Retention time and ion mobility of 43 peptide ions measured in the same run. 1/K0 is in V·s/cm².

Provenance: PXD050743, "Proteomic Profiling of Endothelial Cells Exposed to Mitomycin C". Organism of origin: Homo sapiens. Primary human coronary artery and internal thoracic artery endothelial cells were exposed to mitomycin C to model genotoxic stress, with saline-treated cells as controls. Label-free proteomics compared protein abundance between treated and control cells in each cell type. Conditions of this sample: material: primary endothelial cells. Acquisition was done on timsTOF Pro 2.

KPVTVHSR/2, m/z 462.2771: 0.3 min, 1/K0 0.804
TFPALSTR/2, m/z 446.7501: 23.4 min, 1/K0 0.793
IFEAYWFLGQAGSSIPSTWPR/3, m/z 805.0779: 61.6 min, 1/K0 1.062
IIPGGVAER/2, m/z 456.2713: 19.0 min, 1/K0 0.809
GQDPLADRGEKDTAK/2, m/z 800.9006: 7.9 min, 1/K0 1.049
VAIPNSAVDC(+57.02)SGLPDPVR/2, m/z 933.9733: 38.7 min, 1/K0 1.110
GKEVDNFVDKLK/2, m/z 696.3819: 21.7 min, 1/K0 1.034
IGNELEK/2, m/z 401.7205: 9.4 min, 1/K0 0.759
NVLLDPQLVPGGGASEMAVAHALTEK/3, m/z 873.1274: 54.9 min, 1/K0 1.142
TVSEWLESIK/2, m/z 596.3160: 43.9 min, 1/K0 0.886
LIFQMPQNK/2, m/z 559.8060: 34.4 min, 1/K0 0.870
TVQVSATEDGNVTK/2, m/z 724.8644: 12.5 min, 1/K0 0.997
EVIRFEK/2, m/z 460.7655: 14.6 min, 1/K0 0.823
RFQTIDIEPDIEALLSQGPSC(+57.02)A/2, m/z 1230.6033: 60.9 min, 1/K0 1.315
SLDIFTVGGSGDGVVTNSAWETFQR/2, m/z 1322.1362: 58.2 min, 1/K0 1.330
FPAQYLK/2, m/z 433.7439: 22.0 min, 1/K0 0.790
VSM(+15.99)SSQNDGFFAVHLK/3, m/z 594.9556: 34.7 min, 1/K0 0.880
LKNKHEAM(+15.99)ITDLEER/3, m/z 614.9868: 11.2 min, 1/K0 0.879
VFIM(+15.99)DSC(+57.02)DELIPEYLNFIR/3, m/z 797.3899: 61.5 min, 1/K0 1.020
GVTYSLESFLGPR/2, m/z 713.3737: 51.8 min, 1/K0 0.998
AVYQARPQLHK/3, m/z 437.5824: 9.4 min, 1/K0 0.724
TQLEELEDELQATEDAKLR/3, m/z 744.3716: 49.3 min, 1/K0 0.994
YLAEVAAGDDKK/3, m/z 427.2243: 12.2 min, 1/K0 0.779
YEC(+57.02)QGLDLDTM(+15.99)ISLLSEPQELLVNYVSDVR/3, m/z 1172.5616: 63.2 min, 1/K0 1.153
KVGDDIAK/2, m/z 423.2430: 7.0 min, 1/K0 0.796
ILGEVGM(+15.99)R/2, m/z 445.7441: 14.3 min, 1/K0 0.784
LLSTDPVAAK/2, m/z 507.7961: 18.7 min, 1/K0 0.829
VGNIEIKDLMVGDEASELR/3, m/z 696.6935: 45.8 min, 1/K0 0.889
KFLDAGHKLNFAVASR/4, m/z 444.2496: 26.9 min, 1/K0 0.827
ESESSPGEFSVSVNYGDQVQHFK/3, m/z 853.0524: 35.1 min, 1/K0 1.062
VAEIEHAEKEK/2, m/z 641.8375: 6.8 min, 1/K0 0.964
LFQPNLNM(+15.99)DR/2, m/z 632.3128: 24.0 min, 1/K0 0.942
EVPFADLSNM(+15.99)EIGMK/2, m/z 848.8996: 44.5 min, 1/K0 1.069
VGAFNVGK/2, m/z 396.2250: 16.0 min, 1/K0 0.742
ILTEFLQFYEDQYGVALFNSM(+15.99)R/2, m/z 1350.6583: 62.0 min, 1/K0 1.376
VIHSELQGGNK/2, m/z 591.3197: 7.8 min, 1/K0 0.913
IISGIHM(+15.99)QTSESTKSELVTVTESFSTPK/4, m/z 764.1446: 38.9 min, 1/K0 1.022
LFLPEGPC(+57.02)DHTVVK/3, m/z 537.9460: 32.2 min, 1/K0 0.810
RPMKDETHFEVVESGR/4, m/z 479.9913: 13.6 min, 1/K0 0.812
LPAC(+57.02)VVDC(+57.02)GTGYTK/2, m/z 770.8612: 22.3 min, 1/K0 1.028
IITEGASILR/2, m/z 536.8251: 28.7 min, 1/K0 0.873
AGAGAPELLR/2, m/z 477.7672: 21.2 min, 1/K0 0.824
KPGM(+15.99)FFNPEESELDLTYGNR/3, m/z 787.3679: 41.6 min, 1/K0 1.043